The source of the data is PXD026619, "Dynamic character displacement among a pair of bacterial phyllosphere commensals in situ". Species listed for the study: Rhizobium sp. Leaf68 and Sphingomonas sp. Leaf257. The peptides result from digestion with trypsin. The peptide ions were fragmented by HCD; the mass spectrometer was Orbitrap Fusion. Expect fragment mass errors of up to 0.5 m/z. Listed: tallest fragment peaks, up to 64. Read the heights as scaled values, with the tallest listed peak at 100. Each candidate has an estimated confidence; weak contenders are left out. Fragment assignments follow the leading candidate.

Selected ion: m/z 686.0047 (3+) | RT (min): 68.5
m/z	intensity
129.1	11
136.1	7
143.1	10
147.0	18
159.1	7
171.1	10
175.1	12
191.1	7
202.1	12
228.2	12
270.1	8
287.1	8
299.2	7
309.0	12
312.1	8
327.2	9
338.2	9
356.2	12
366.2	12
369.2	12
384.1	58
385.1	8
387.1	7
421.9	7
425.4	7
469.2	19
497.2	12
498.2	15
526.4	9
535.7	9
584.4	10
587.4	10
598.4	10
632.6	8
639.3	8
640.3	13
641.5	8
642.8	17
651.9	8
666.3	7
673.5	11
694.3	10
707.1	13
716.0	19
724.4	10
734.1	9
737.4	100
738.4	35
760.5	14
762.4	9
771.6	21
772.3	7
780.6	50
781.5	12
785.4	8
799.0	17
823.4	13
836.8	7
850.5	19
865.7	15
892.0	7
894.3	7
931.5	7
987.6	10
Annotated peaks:
* 175.1 = y1
* 640.3 = y6
* 737.4 = y7
* 850.5 = y8
* 987.6 = y9
* 587.4 = y10 2+
* 716.0 = y12 2+
* 780.6 = y13 2+
* 836.8 = y14 2+
* 865.7 = y15 2+
* 327.2 = b4
* 384.1 = b5
* 497.2 = b6
* 535.7 = b10 2+
* 309.0 = b4-H2O
* 366.2 = b5-H2O
* 299.2 = a4
* 356.2 = a5
* 469.2 = a6
* 526.4 = y4 or b10-H2O 2+
* 159.1 = imm. W
* 385.1 = b5 M+1
* 738.4 = y7 M+1
Sequence: [-17.0265]-QASGGIEEQWHLPGGTHLR
Confidence in the match: 99%
Chemical formula: C90H134N28O28
Precursor error: +0.0 ppm
Explained intensity: 52%
Protein match: histidine kinase (N4G62_06180, A0ABU5LNV8)
Residues whose order the peaks leave open: Q1-G4, E8-Q9, G14-L18